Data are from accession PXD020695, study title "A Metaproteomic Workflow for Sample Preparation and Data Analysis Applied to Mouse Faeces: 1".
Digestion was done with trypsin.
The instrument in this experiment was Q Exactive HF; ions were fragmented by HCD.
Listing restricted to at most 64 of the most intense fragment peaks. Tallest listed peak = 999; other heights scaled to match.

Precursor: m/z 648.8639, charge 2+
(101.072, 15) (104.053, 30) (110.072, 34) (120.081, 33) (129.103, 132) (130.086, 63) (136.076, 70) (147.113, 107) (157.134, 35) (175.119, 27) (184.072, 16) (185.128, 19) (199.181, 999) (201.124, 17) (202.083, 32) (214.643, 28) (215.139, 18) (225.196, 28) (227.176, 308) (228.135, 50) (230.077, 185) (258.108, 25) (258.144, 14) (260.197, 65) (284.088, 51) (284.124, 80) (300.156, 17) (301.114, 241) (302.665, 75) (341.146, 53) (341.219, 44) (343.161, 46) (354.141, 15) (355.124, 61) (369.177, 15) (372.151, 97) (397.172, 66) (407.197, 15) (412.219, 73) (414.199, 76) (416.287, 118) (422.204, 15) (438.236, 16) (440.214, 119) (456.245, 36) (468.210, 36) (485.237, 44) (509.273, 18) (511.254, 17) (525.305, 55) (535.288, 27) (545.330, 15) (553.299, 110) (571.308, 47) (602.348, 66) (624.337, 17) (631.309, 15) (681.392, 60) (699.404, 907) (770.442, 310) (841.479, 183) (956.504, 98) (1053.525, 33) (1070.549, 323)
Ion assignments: -
Candidates, best first: not identified